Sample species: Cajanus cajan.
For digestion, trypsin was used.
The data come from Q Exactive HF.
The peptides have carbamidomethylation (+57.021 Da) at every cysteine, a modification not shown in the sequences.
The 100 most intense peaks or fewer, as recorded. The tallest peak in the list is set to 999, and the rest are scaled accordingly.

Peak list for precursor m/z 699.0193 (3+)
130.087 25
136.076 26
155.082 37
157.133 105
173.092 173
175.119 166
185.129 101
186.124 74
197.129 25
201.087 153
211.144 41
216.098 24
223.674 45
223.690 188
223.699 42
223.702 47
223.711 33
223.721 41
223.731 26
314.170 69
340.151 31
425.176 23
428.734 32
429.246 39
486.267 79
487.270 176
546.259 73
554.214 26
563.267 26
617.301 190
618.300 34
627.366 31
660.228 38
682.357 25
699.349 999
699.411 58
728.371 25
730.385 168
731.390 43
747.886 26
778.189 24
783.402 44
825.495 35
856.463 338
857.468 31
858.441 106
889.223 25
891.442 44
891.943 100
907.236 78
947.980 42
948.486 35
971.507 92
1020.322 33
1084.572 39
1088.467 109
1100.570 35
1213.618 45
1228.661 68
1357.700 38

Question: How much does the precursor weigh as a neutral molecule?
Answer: The value is 2094.036 Da, the product of (m/z − 1.00728) and 3.

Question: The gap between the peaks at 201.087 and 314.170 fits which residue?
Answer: The gap comes to 113.083. The residue that fits is leucine or isoleucine (L/I), residue mass 113.084.

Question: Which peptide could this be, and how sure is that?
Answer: AEISEAHEKELQLAQQDR [99%]

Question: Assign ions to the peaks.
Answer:
* 175.119 = y1
* 546.259 = y4
* 617.301 = y5
* 730.385 = y6
* 858.441 = y7
* 486.267 = y8(2+)
* 1100.570 = y9
* 1228.661 = y10
* 1357.700 = y11
* 747.886 = y12(2+)
* 783.402 = y13(2+)
* 891.442 = y15(2+)
* 947.980 = y16(2+)
* 201.087 = b2
* 314.170 = b3
* 173.092 = a2
* 425.176 = SEAH internal
* 618.300 = y5 iso1
* 731.390 = y6 iso1
* 948.486 = y16(2+) iso1

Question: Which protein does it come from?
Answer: Heat shock 70 kDa protein 4L (KK1_025965, A0A151SBP1), residues 529 to 546.

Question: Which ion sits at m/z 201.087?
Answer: m/z 201.087 is identified as b2, representing the first 2 residues (AE), charge 1+.

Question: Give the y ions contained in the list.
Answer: y1, y4, y5, y6, y7, y8, y9, y10, y11, y12, y13, y15 and y16.

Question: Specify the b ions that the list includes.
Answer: b2 and b3.